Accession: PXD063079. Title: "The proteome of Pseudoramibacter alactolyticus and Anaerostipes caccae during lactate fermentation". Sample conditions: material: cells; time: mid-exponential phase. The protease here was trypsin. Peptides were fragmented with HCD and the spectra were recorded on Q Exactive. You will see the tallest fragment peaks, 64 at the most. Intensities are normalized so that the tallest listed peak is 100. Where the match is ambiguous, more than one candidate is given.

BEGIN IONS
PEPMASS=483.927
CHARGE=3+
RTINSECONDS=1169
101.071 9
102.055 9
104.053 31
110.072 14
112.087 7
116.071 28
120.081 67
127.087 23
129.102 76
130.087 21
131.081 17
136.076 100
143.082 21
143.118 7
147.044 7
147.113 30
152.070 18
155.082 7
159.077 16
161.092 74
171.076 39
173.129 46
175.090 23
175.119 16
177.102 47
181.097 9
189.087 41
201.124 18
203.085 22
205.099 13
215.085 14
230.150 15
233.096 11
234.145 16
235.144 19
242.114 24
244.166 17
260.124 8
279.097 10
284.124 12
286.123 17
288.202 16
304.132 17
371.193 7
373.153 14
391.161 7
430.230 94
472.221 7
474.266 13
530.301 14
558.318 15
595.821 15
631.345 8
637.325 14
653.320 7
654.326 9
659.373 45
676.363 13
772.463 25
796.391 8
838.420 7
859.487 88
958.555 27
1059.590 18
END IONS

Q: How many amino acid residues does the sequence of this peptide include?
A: Residue count: 14.

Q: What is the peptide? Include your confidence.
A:
1. TSAMTVSITKPGEK [99%]

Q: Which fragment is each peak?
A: 430.230 (y4) | 859.487 (y8) | 129.102 (y1-H2O) | 161.092 (a2) | 173.129 (int TV-CO) | 659.373 (y6) | 189.087 (b2) | 171.076 (b2-H2O) | 104.053 (imm(M)) | 147.113 (y1) | 958.555 (y9) | 772.463 (y7) | 242.114 (b3-H2O) | 175.090 (int AM-CO) | 127.087 (int PG-CO) | 203.085 (int AM) | 130.087 (y1-NH3) | 201.124 (int TV) | 1059.590 (y10) | 286.123 (int AMT-H2O) | 131.081 (int SA-CO) | 304.132 (int AMT) | 159.077 (int SA) | 595.821 (y11(2+)) | 558.318 (y5) | 230.150 (int TK) | 373.153 (b4-H2O) | 215.085 (int MT-H2O) | 530.301 (y10(2+)) | 205.099 (int MT-CO) | 284.124 (int PGE) | 233.096 (int MT) | 102.055 (imm(E)) | 631.345 (y12(2+)) | 260.124 (b3) | 391.161 (b4) | 155.082 (int PG)

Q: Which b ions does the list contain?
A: b2, b3 and b4.

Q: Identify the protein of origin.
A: ErfK/YbiS/YcfS/YnhG (ANACAC_01159, B0MC68, Anaerostipes caccae), residues 330 to 343.

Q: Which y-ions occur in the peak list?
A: y1, y4, y5, y6, y7, y8, y9, y10, y11 and y12.